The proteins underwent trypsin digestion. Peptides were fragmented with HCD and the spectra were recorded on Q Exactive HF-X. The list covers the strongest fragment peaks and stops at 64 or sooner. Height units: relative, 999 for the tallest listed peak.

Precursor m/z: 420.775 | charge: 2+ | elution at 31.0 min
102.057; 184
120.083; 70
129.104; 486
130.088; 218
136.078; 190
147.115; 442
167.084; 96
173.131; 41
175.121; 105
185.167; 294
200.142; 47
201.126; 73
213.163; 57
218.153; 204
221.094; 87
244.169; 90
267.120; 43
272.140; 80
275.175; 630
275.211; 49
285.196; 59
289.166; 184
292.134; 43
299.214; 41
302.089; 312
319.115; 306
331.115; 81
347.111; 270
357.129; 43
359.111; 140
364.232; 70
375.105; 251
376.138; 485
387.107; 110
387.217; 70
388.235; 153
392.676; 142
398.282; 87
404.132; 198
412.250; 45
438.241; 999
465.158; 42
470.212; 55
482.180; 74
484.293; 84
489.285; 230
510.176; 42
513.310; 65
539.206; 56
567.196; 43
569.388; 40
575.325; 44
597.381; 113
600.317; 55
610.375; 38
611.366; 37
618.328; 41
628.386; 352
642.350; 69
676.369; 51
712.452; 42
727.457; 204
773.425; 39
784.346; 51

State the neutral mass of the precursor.
Taking the proton mass 1.00728 off the m/z and then multiplying by 2 gives 839.535 Da.

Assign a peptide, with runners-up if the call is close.
LVDRLPK
Reliability: 0.98

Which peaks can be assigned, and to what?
{"y1": 147.115, "y2": 244.169, "y5": 628.386, "y6": 727.457, "y6^2": 364.232, "b2": 213.163, "b4": 484.293, "b5": 597.381, "y1-18": 129.104, "y1-17": 130.088, "y5-18": 610.375, "y5-17": 611.366, "a2": 185.167, "a5": 569.388}
Probable co-eluting peptide: KGLVDEETVNR, charge 3, m/z 420.56; its peaks: y1 175.121, y2 289.166, b3 299.214, y3 388.235, b4 398.282, y4 489.285, b5 513.310, y5 618.328, b6 642.350